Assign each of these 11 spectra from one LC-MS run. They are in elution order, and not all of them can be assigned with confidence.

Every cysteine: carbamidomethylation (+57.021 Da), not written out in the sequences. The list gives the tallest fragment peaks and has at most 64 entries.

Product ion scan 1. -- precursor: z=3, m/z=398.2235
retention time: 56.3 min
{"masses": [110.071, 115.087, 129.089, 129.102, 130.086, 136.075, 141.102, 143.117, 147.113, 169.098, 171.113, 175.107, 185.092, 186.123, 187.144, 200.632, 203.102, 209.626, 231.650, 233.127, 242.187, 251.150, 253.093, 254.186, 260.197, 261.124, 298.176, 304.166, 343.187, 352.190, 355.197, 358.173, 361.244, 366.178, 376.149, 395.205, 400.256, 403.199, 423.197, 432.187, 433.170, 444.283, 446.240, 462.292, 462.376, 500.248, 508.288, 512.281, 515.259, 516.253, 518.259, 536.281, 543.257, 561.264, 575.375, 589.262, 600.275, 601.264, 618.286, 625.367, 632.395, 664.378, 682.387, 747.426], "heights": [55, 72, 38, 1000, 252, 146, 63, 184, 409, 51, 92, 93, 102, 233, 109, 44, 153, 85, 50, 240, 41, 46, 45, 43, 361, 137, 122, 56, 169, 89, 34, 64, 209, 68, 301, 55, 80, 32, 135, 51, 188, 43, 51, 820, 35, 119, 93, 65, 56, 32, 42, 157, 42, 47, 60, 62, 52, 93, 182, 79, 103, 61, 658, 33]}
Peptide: GKPYDGITTIK (very strong, 99%)
Annotated peaks:
- y1, 147.113
- y2, 260.197
- y3, 361.244
- y4, 462.292
- y4++, 231.650
- y5, 575.375
- y6, 632.395
- y7, 747.426
- y8+++, 304.166
- b2, 186.123
- b4, 446.240
- b5, 561.264
- b6, 618.286
- y1-H2O, 129.102
- y1-NH3, 130.086
- y2-H2O, 242.187
- y4-H2O, 444.283
- b2-NH3, 169.098
- b5-H2O, 543.257
- b6-H2O, 600.275
- b6-NH3, 601.264
- b10-NH3++, 515.259
- PYD internal, 376.149
- PYDG internal, 433.170
- imm. Y, 136.075

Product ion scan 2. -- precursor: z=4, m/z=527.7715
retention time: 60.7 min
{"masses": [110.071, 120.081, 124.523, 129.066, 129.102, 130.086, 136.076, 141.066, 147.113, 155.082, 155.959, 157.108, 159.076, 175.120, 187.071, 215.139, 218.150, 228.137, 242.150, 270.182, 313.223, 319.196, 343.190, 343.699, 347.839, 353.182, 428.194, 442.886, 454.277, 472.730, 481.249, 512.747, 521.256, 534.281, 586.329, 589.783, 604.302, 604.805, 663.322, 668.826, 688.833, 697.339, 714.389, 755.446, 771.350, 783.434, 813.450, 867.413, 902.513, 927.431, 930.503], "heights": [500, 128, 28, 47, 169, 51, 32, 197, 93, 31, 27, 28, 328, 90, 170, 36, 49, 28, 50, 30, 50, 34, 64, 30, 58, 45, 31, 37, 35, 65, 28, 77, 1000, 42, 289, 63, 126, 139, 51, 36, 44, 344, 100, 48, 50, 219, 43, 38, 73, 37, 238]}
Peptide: RPSLLSEFHPGSDRPQER (strong, 90%)
Annotated peaks:
- y1, 175.120
- y5++, 343.190
- y8++, 472.730
- y9++, 521.256
- y9+++, 347.839
- y10++, 589.783
- y11++, 663.322
- y13++, 771.350
- b4, 454.277
- b7, 783.434
- b8, 930.503
- b9++, 534.281
- y1-H2O, 157.108
- y8-NH3, 927.431
- y9-NH3++, 512.747
- a8, 902.513
- PG internal, 155.082
- imm. H, 110.071
- imm. F, 120.081

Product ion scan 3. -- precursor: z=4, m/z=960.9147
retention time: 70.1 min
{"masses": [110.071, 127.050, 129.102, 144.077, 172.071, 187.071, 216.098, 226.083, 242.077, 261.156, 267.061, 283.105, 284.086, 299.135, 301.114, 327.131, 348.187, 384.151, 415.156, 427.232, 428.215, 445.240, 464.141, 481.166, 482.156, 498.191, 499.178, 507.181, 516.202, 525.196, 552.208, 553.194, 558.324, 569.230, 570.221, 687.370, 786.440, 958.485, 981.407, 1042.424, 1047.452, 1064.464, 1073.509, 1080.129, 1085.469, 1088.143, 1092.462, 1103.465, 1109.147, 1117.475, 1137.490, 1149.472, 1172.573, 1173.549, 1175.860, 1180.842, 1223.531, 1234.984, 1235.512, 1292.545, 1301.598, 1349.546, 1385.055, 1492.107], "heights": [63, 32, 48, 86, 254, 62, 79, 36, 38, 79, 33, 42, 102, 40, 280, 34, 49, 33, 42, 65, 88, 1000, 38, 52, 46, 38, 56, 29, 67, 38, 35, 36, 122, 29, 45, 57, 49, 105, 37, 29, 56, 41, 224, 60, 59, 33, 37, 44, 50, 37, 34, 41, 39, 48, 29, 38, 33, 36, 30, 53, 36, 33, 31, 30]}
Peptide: NGENTANGEENGAHTIANNHTDMM[+15.9949]EVDGDVEIPSNK (weak, 45%); NGENTANGEENGAHTIANNHTDM[+15.9949]MEVDGDVEIPSNK (weak, 45%)
Annotated peaks for the leading candidate:
- y2, 261.156
- y3, 348.187
- y4, 445.240
- y5, 558.324
- y6, 687.370
- y7, 786.440
- y9, 958.485
- y10, 1073.509
- y11, 1172.573
- y29+++, 1047.452
- y30+++, 1085.469
- y31+++, 1109.147
- y33+++, 1180.842
- b2, 172.071
- b3, 301.114
- b4, 415.156
- b5, 516.202
- y1-H2O, 129.102
- y4-H2O, 427.232
- y4-NH3, 428.215
- b3-H2O, 283.105
- b3-NH3, 284.086
- b5-H2O, 498.191
- b5-NH3, 499.178
- b6-H2O, 569.230
- a2, 144.077
- GE internal, 187.071
- NT internal, 216.098
- PSN internal, 299.135
- imm. H, 110.071

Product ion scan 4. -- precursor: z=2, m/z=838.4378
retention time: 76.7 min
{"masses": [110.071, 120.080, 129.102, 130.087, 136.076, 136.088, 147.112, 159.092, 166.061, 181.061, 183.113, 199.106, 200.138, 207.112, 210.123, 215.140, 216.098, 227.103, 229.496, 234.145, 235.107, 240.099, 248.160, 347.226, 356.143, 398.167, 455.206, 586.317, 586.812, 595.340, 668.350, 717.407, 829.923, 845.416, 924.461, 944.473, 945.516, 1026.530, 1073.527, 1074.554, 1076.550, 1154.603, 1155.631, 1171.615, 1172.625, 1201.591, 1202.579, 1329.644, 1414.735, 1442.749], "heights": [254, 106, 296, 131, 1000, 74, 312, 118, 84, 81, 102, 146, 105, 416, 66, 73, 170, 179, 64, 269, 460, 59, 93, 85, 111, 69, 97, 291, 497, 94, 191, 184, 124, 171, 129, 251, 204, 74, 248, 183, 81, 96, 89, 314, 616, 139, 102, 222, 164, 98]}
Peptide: VDREITMVEQQISK (very strong, 99%)
Annotated peaks:
- y1, 147.112
- y2, 234.145
- y3, 347.226
- b7, 845.416
- b8, 944.473
- b9, 1073.527
- b10, 1201.591
- b11, 1329.644
- b12, 1442.749
- y1-H2O, 129.102
- y1-NH3, 130.087
- y5-NH3, 586.317
- a12, 1414.735
- precursor-NH3++, 829.923

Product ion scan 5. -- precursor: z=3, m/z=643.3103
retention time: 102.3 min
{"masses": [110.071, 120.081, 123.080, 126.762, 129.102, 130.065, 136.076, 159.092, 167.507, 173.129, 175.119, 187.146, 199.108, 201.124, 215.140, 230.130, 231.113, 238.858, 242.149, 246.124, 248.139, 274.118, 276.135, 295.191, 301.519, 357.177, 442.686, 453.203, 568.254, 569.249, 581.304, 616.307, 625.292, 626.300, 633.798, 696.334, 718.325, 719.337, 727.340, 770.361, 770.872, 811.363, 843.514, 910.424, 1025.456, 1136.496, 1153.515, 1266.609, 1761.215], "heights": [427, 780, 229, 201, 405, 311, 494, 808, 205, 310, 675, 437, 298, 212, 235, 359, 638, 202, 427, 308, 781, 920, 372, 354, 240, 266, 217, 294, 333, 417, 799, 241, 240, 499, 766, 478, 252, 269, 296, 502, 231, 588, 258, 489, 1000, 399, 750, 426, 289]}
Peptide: QFISWLQDVDDKYDR (very strong, 99%)
Annotated peaks:
- y1, 175.119
- y3, 453.203
- y4, 581.304
- y5, 696.334
- y6, 811.363
- y7, 910.424
- y8, 1025.456
- y9, 1153.515
- y10, 1266.609
- y10++, 633.798
- y12++, 770.361
- b2, 276.135
- y9-NH3, 1136.496
- y9-H2O++, 568.254
- y10-NH3++, 625.292
- y11-NH3++, 718.325
- a2, 248.139
- IS-CO internal, 173.129
- IS internal, 201.124
- LQ internal, 242.149
- SW-CO internal, 246.124
- SW internal, 274.118
- LQD internal, 357.177
- imm. F, 120.081
- imm. Y, 136.076
- imm. W, 159.092

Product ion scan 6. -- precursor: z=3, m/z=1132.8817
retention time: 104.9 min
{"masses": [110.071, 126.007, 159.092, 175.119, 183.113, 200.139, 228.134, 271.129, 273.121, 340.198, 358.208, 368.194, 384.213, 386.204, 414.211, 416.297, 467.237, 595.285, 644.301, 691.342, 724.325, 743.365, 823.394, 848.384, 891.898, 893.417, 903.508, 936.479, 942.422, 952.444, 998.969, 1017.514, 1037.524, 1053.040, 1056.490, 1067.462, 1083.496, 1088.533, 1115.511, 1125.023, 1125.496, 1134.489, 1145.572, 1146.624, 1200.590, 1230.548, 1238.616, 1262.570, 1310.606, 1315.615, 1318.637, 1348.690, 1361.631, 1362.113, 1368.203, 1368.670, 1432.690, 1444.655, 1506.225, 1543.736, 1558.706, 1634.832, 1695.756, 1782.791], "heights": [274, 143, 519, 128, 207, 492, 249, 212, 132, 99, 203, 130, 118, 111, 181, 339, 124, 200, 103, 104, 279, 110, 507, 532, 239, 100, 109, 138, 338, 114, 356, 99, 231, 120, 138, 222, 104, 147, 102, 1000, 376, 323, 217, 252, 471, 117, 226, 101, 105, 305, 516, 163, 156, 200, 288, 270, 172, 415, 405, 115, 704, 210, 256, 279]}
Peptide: GTGGIFEVCWNAAGDKVGASASDGSVCVLDLRK (strong, 90%)
Annotated peaks:
- y3, 416.297
- y7, 903.508
- y10, 1146.624
- y12, 1348.690
- y16, 1634.832
- y20++, 1017.514
- y21++, 1053.040
- y23++, 1145.572
- y24++, 1238.616
- y25++, 1318.637
- y27++, 1432.690
- y28++, 1506.225
- b4, 273.121
- b5, 386.204
- y3-NH3++, 200.139
- b5-H2O, 368.194
- b7-H2O, 644.301
- b8-H2O, 743.365
- a5, 358.208
- GGI internal, 228.134
- imm. W, 159.092

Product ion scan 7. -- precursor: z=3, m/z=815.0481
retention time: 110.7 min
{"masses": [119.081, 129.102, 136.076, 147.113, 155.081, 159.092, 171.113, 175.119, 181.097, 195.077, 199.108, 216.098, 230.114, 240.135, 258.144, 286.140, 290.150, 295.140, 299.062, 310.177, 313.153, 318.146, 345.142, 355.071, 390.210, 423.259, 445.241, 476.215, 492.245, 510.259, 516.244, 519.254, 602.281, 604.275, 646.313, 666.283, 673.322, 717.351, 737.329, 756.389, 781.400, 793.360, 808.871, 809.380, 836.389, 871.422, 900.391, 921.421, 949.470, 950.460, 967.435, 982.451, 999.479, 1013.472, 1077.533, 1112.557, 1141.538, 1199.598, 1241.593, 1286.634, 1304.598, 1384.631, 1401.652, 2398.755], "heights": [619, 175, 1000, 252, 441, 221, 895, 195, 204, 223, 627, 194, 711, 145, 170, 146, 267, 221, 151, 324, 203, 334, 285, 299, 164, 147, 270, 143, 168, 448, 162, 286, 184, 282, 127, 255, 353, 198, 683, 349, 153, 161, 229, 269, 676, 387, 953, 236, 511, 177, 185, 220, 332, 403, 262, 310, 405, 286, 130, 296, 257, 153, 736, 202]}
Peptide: [-17.0265]-QLSPTPGYPSQYQLYAM[+15.9949]ENTR (very strong, 99%)
Annotated peaks:
- y1, 175.119
- y3, 390.210
- y4, 519.254
- y5, 666.283
- y6, 737.329
- y7, 900.391
- y8, 1013.472
- y9, 1141.538
- y10, 1304.598
- y13++, 808.871
- y16++, 967.435
- b5, 510.259
- y7-CH4SO, 836.389
- y8-CH4SO, 949.470
- y9-CH4SO, 1077.533
- b5-H2O, 492.245
- b7-H2O, 646.313
- precursor-NH3+++, 809.380
- SPT internal, 286.140
- PSQ-H2O internal, 295.140
- PSQ internal, 313.153
- PGY internal, 318.146
- ENT internal, 345.142
- YPSQ internal, 476.215
- PTPGY internal, 516.244
- PSQYQ internal, 604.275
- imm. Y, 136.076

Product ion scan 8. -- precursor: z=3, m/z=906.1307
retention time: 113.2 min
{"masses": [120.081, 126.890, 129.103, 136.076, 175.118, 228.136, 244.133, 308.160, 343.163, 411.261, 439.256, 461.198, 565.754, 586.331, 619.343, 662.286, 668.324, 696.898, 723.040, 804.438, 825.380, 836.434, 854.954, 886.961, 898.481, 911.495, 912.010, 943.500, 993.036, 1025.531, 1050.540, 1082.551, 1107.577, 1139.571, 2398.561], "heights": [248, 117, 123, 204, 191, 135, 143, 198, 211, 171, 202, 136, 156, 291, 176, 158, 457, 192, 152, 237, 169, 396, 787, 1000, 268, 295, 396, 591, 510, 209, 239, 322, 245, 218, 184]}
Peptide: [-17.0265]-QTILNDYITSQQMQVNLRPDVTR (strong, 90%)
Annotated peaks:
- y1, 175.118
- y14++, 836.434
- y15++, 886.961
- y16++, 943.500
- y18++, 1082.551
- y19++, 1139.571
- b4, 439.256
- b6, 668.324
- b3-H2O, 308.160
- a4, 411.261
- LND internal, 343.163
- imm. Y, 136.076

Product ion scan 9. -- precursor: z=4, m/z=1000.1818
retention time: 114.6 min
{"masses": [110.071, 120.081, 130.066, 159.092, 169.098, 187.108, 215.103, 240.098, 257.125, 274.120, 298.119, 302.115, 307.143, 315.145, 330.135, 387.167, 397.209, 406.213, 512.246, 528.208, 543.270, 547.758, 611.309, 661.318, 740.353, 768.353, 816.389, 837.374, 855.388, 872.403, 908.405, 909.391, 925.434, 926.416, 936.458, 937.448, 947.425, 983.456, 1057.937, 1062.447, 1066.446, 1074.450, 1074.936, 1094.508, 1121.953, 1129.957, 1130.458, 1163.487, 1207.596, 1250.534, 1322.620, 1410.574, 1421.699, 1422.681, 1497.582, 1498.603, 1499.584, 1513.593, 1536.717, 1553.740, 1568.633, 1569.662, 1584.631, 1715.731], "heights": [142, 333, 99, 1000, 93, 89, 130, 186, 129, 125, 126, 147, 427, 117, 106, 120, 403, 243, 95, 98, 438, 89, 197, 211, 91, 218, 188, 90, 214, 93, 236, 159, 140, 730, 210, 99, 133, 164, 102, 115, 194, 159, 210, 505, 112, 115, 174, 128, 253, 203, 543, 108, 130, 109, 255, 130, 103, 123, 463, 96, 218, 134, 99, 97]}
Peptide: [-17.0265]-QQFPFHSAPALDVDW[+15.9949]QSNNTFASCSTDMCIHVCK (very strong, 99%)
Annotated peaks:
- y2, 307.143
- y3, 406.213
- y4, 543.270
- y6, 816.389
- y7, 947.425
- y8, 1062.447
- y9, 1163.487
- y10, 1250.534
- y11, 1410.574
- y12, 1497.582
- y13, 1568.633
- y14, 1715.731
- y18++, 1066.446
- y19++, 1130.458
- b2, 240.098
- b3, 387.167
- b6, 768.353
- b7, 855.388
- b8, 926.416
- b9++, 512.246
- b10, 1094.508
- b10++, 547.758
- b11, 1207.596
- b12, 1322.620
- b13, 1421.699
- b14, 1536.717
- y18-NH3++, 1057.937
- y19-NH3++, 1121.953
- b7-H2O, 837.374
- b8-H2O, 908.405
- b8-NH3, 909.391
- a6, 740.353
- AP internal, 169.098
- DV-CO internal, 187.108
- DV internal, 215.103
- CI internal, 274.120
- PALD internal, 397.209
- PALDVD internal, 611.309
- imm. H, 110.071
- imm. F, 120.081
- imm. W, 159.092

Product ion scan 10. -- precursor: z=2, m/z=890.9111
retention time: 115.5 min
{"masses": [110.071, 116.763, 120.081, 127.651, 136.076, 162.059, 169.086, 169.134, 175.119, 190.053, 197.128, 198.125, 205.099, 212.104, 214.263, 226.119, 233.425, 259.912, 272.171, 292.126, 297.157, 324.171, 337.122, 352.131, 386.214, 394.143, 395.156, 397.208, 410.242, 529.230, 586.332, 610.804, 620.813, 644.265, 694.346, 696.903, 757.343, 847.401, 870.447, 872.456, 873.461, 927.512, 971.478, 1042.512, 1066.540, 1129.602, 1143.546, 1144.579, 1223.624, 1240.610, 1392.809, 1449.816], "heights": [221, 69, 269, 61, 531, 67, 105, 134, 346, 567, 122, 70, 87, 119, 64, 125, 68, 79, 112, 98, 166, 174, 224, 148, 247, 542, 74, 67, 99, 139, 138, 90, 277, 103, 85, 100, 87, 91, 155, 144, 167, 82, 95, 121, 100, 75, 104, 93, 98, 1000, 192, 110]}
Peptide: [+42.0106]-M[+15.9949]FGFPTATLLDCHGR (very strong, 99%)
Annotated peaks:
- y1, 175.119
- y4, 529.230
- y5, 644.265
- y6, 757.343
- y8, 971.478
- y9, 1042.512
- y10, 1143.546
- y11, 1240.610
- y11++, 620.813
- y12++, 694.346
- b1, 190.053
- b2, 337.122
- b3, 394.143
- b8-CH4SO, 847.401
- a1, 162.059
- FG internal, 205.099
- imm. H, 110.071
- imm. F, 120.081

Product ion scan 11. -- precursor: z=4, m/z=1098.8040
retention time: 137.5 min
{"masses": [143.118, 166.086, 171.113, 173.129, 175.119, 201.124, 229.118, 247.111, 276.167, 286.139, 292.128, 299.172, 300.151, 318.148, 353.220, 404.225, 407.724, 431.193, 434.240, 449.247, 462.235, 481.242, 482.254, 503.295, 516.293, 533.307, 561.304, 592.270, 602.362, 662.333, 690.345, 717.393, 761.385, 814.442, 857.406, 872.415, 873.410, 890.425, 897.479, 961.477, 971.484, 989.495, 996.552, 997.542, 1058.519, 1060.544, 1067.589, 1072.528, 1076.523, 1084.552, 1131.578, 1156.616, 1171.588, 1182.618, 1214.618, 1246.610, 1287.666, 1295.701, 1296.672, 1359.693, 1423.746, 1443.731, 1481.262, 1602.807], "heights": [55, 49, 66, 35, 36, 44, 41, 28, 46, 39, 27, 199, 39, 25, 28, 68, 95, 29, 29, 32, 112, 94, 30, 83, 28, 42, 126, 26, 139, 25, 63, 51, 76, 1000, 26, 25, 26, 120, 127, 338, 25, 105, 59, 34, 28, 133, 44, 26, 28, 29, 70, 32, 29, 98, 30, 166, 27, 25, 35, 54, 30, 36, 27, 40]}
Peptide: GLQYVEAEVSINEDGTLFDGRPIESLSLIDAVM[+15.9949]PDVVQTR (very strong, 98%)
Annotated peaks:
- y1, 175.119
- y2, 276.167
- y3, 404.225
- y4, 503.295
- y5, 602.362
- y6, 717.393
- y7, 814.442
- y7++, 407.724
- y8, 961.477
- y8++, 481.242
- y9, 1060.544
- y10, 1131.578
- y11, 1246.610
- y12, 1359.693
- y21++, 1156.616
- y23++, 1287.666
- y39++++, 1084.552
- b2, 171.113
- b3, 299.172
- b4, 462.235
- b5, 561.304
- b6, 690.345
- b7, 761.385
- b8, 890.425
- b9, 989.495
- b10, 1076.523
- y8-CH4SO, 897.479
- y8-CH4SO++, 449.247
- y9-CH4SO, 996.552
- y10-CH4SO, 1067.589
- y11-CH4SO, 1182.618
- y12-CH4SO, 1295.701
- b8-H2O, 872.415
- b9-H2O, 971.484
- b10-H2O, 1058.519
- a2, 143.118
- a4, 434.240
- a5, 533.307
- SI-CO internal, 173.129
- SI internal, 201.124
- VE internal, 229.118
- VM[+15.9949] internal, 247.111
- DAV internal, 286.139
- QY internal, 292.128
- AVM[+15.9949] internal, 318.148

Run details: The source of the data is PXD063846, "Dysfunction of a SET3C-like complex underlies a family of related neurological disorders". The origin of the sample is Mus musculus. Immunoprecipitation of tagged baits from transfected human 293 cells; in-gel or FASP trypsin digestion; nanoLC on 50 cm EASY-Spray C18 column, 190 min gradient; Orbitrap Fusion Lumos DDA or Orbitrap Exploris 480 DIA; MaxQuant. The sample: strain: Flp-In T-REx 293; material: cells; genotype: TBLR1 knockout; treatment: bait: wild-type TBLR1-mCherry. Proteins were subjected to digestion with trypsin. Method used for fragmentation: HCD.